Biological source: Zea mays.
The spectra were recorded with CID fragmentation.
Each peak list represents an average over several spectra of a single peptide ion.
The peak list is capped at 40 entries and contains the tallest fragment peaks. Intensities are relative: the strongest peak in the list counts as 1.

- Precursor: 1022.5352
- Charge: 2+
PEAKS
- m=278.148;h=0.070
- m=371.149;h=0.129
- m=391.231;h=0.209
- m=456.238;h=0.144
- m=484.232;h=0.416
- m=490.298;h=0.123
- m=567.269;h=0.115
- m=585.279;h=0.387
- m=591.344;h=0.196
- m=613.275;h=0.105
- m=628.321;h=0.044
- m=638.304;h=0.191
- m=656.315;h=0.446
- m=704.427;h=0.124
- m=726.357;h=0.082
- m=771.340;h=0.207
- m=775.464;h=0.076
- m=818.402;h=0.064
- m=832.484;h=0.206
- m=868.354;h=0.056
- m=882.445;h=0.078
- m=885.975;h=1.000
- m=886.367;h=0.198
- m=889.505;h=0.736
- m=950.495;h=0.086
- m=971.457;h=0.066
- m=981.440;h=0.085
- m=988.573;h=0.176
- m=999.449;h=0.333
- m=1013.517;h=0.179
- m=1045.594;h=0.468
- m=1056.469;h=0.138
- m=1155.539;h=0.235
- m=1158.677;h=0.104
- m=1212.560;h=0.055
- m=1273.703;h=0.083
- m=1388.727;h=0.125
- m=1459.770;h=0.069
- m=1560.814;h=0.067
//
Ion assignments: 278.148 y2, 391.231 y3, 490.298 y4, 591.344 y5, 704.427 y6, 775.464 y7, 832.484 y8, 889.505 y9, 988.573 y10, 1045.594 y11, 1158.677 y12, 1273.703 y13, 1388.727 y14, 1459.770 y15, 1560.814 y16, 885.975 y18 2+, 950.495 y19 2+, 371.149 b4, 484.232 b5, 585.279 b6, 656.315 b7, 771.340 b8, 886.367 b9, 999.449 b10, 1056.469 b11, 1155.539 b12, 1212.560 b13, 567.269 b6-H2O, 638.304 b7-H2O, 868.354 b9-H2O, 981.440 b10-H2O, 456.238 a5, 628.321 a7, 971.457 a10, 1013.517 prec-H2O 2+, 613.275 int(PITADD)
Potential peptides:
1. SGEPITADDLGVGGALTVLMK (confident)
Modified residues: none | Molecular formula: C88H150N22O31S | Calculated mass: 2043.0558 Da | Residues whose order the peaks leave open: S1-G2, M20-K21